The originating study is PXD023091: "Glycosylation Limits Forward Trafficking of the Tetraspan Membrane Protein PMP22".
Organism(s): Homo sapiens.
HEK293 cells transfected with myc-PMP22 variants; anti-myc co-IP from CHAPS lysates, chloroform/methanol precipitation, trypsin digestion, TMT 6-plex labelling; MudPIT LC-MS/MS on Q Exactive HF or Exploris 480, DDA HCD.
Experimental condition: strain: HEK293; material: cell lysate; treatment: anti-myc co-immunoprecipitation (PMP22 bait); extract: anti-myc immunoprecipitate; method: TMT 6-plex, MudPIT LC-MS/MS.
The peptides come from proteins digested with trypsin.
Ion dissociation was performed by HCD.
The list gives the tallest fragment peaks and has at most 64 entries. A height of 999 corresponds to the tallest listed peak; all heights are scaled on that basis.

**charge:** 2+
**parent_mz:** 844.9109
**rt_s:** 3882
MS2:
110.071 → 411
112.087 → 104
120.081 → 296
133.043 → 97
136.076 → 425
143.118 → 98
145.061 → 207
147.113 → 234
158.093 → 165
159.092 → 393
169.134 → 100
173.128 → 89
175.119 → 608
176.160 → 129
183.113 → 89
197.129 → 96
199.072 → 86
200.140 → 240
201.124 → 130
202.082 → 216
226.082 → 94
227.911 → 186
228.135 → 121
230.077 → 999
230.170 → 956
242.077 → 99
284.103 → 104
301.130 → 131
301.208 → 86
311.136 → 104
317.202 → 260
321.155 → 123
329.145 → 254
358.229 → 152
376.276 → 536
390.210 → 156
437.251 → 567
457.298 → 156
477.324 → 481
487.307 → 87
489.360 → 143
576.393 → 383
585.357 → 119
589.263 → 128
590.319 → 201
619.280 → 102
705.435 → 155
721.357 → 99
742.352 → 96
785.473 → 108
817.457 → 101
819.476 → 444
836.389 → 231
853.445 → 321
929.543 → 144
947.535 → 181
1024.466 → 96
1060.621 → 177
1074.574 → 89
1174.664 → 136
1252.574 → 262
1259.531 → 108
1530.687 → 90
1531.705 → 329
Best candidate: (tmt)-SLC(cam)MDTSLDVYR (secure, 99%)
PTMs: a TMT 6/10/11-plex tag on the N-terminus and carbamidomethylation on C3; Elemental formula: C68[13C]4H118N17[15N]O24S2; Precursor error: -2.4 ppm; Intensity explained: 33%; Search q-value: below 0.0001; Protein: Dehydrogenase/reductase SDR family member 7 (DHRS7, Q9Y394); Measured neutral mass: 1687.807 Da; Stretches of unproven order: T6-S7, L8-D9, V10-Y11
Peak annotations:
m/z 175.119: y1 +R
m/z 437.251: y3 +VY
m/z 853.445: y7
m/z 1259.531: y10 +C(cam)MD
m/z 317.202: b1 +(tmt)-S
m/z 590.319: b3 +LC(cam)
m/z 721.357: b4 +M
m/z 836.389: b5 +D
m/z 1024.466: b7 +TS
m/z 1252.574: b9 +LD
m/z 158.093: y1-NH3
m/z 321.155: y2-NH3
m/z 112.087: R-NH3 immonium
m/z 133.043: C(cam) immonium
m/z 136.076: Y immonium
m/z 230.170: intact tag